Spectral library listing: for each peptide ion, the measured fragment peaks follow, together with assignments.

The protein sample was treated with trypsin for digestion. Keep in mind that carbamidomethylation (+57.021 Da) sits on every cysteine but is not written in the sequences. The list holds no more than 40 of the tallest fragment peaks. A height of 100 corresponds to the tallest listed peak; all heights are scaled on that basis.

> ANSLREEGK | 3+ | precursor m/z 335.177
BEGIN PEAKS
70.065 | 8
72.081 | 15
84.045 | 6 <imm. E-H2O>
84.081 | 100 <imm. K-NH3>
86.097 | 27 <imm. L/I>
87.056 | 19 <imm. N>
88.039 | 12
99.056 | 7
100.076 | 58
102.055 | 10 <imm. E>
129.102 | 87 <y1-H2O>
130.087 | 36 <y1-NH3>
141.066 | 29
147.113 | 37 <y1>
149.024 | 29
169.061 | 20 <b2-NH3>
173.129 | 17
174.088 | 6
186.087 | 17 <b2>
186.124 | 12 <y2-H2O>
200.092 | 21
204.135 | 54 <y2>
218.103 | 65
315.166 | 9 <y3-H2O>
318.118 | 9
366.206 | 9 <y6++>
409.196 | 8
409.723 | 43 <y7++>
414.714 | 6
449.720 | 9
458.229 | 49 <y8-NH3++>
466.744 | 16 <y8++>
587.315 | 8
615.312 | 14
618.323 | 8 <y5>
672.335 | 11
690.341 | 10
712.328 | 11
731.404 | 7 <y6>
769.349 | 8
END PEAKS
Chance of being right: 99%

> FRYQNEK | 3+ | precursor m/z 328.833
BEGIN PEAKS
84.047 | 5
84.083 | 7
86.098 | 4
120.080 | 24 <imm. F>
129.102 | 11 <y1-H2O>
130.085 | 7 <y1-NH3>
136.074 | 17 <imm. Y>
147.110 | 11 <y1>
240.131 | 5
258.141 | 11 <y2-H2O>
276.155 | 8 <y2>
287.148 | 32 <b2-NH3>
292.831 | 9
293.165 | 13
293.499 | 31
294.177 | 11
304.173 | 24 <b2>
319.669 | 6
370.180 | 5
373.169 | 6 <y3-NH3>
390.197 | 21 <y3>
419.247 | 7
439.240 | 5 <a3>
467.231 | 8 <b3>
473.305 | 11
484.266 | 11
485.261 | 10
495.255 | 5
501.226 | 18 <y4-NH3>
567.303 | 7
570.360 | 11
570.368 | 5
595.284 | 4 <b4>
621.307 | 6
681.310 | 5 <y5>
685.362 | 9
820.399 | 15 <y6-NH3>
837.415 | 22 <y6>
967.461 | 24
984.489 | 100
END PEAKS
Chance of being right: 99%